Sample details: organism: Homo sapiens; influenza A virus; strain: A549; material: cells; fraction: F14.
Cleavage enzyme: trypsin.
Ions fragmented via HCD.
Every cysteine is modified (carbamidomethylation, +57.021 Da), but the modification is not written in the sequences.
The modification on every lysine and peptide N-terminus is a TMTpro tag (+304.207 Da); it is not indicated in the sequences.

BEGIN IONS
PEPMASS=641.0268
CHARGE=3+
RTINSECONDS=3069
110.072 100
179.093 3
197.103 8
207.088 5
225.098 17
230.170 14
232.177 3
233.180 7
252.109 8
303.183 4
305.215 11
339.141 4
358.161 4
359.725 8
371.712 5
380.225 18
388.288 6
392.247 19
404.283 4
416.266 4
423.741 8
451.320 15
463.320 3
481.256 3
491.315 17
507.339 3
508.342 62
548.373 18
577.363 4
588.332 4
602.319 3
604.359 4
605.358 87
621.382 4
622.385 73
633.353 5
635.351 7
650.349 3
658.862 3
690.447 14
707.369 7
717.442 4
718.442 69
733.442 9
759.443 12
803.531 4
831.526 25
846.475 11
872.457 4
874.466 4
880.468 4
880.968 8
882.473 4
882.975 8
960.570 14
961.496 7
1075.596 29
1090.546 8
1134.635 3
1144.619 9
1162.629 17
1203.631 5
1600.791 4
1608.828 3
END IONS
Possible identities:
* SVNLLEDSHNGK	99%
Modifications: only the fixed ones
Elemental formula: C70[13C]14H139N19[15N]4O27
Matched intensity: 84%
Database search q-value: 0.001
Protein match: Hemagglutinin (HA, A0A344X7P5)
Protein's organism: Influenza A
Specificity: one end was not made by the enzyme
Residues whose order the peaks leave open: none
Labelled peaks:
ion	m/z
H immonium	110.07
b3	605.36
y3	622.39
b4	718.44
y2	508.34
b7	1075.60
b5	831.53
b1	392.25
y4²⁺	380.23
int SH	225.10
b8	1162.63
b2	491.32
y1	451.32
a4	690.45
b6	960.57
y4	759.44
y5	846.48
tag ion	305.22
b8-H2O	1144.62
int HN	252.11
y7	1090.55
y5²⁺	423.74
int SH-CO	197.10
y6	961.50
b10²⁺	707.37
precursor-NH3³⁺	635.35
y4-NH3²⁺	371.71
y8	1203.63
int SH-H2O	207.09
y3-NH3²⁺	303.18
b3-NH3	588.33
a3	577.36
int LED	358.16
int SHN	339.14
a5	803.53
a2	463.32
a8	1134.64
b9²⁺	650.35
y9²⁺	658.86
y8²⁺	602.32
y6²⁺	481.26